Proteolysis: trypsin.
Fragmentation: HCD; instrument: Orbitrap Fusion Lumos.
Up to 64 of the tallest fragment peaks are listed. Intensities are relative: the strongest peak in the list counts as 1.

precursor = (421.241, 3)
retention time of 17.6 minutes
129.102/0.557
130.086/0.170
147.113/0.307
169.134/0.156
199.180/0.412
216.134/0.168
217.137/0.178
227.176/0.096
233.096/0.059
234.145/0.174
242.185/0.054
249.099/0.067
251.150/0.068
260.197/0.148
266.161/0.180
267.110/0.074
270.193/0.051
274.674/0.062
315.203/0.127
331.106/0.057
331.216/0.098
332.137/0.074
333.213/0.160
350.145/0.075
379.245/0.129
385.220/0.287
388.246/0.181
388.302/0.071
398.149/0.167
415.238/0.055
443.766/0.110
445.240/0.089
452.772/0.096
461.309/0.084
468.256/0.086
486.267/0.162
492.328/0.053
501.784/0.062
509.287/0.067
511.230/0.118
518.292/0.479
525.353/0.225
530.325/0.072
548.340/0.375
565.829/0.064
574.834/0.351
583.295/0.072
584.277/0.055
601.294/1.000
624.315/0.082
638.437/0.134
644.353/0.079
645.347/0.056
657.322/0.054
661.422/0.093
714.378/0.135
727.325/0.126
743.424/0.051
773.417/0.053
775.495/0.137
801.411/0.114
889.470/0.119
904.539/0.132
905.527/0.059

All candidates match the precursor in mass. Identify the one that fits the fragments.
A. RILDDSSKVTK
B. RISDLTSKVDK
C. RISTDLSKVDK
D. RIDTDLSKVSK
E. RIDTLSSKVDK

It is D, RIDTDLSKVSK.

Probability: 99%
Annotation:
y1-H2O: 129.102
y1-NH3: 130.086
y1: 147.113
y2-H2O: 216.134
y2: 234.145
y5-NH3²⁺: 266.161
b2: 270.193
y5²⁺: 274.674
y3-H2O: 315.203
y6²⁺: 331.216
y3: 333.213
b3: 385.220
parent-H2O³⁺: 415.238
y4: 461.309
b4-H2O: 468.256
b4: 486.267
y5-H2O: 530.325
y5: 548.340
b5: 601.294
y6: 661.422
b6: 714.378
a7: 773.417
b7: 801.411